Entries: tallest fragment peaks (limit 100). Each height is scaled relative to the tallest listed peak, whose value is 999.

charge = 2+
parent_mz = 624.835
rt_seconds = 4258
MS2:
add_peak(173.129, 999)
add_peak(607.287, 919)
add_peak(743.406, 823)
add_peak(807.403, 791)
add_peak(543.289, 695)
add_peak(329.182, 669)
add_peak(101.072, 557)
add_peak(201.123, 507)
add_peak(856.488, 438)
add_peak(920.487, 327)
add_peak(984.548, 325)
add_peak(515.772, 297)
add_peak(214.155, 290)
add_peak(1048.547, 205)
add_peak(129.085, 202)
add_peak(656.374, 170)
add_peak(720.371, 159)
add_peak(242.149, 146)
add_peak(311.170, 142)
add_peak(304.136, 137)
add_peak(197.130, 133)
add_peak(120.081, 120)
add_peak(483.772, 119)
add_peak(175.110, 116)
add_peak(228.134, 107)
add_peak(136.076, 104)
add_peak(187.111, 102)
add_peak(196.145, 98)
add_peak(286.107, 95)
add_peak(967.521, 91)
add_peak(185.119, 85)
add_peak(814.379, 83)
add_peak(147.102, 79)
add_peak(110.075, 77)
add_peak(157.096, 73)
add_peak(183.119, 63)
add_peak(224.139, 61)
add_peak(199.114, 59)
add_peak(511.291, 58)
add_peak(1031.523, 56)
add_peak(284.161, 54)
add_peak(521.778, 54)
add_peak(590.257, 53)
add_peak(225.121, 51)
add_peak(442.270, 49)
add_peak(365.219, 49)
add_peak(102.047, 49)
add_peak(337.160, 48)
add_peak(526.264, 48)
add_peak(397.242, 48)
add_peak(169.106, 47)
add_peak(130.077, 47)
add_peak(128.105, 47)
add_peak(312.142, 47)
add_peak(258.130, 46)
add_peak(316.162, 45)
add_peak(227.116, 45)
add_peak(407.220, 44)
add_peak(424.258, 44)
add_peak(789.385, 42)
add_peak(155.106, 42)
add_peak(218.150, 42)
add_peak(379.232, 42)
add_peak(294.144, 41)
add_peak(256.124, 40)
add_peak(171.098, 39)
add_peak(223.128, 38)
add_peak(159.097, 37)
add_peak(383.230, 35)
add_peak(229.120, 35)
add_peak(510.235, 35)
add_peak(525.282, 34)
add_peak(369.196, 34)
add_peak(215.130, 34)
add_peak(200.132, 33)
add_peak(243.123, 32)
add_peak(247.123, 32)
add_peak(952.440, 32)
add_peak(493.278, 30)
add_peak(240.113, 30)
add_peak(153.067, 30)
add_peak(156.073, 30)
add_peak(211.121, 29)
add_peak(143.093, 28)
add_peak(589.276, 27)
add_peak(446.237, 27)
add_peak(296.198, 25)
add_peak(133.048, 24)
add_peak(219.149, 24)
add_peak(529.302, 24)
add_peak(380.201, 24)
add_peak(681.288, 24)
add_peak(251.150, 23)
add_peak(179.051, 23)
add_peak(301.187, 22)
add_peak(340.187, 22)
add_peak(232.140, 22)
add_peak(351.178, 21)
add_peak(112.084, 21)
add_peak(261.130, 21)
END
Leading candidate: TVQISLPSTM[+15.9949]R [99%]
Elemental formula: C52H93N15O18S | Theoretical neutral mass: 1247.6544 Da | Intensity explained: 71% | Protein: Carbonic anhydrase 6 (CA6, P23280) | Species: Homo sapiens | Observed mass: 1247.655 Da
Marked peaks:
  101.072 immonium Q
  173.129 a2
  201.123 b2
  214.155 int QI-28
  228.134 int VQ
  242.149 int QI
  301.187 a3
  311.170 b3-18
  329.182 b3
  424.258 b4-18
  442.270 b4
  446.237 y4-64
  510.235 y4
  511.291 b5-18
  515.772 y9-18^2
  529.302 b5
  543.289 y5-64
  589.276 y5-18
  590.257 y5-17
  607.287 y5
  656.374 y6-64
  720.371 y6
  743.406 y7-64
  789.385 y7-18
  807.403 y7
  856.488 y8-64
  920.487 y8
  984.548 y9-64
  1031.523 y9-17
  1048.547 y9

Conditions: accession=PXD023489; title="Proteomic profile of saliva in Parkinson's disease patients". The sample material stems from Homo sapiens. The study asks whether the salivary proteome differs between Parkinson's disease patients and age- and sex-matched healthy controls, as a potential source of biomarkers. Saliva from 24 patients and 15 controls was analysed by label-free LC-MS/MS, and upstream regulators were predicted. Recorded for this sample: material: saliva. Protease: trypsin. Instrument | Q Exactive.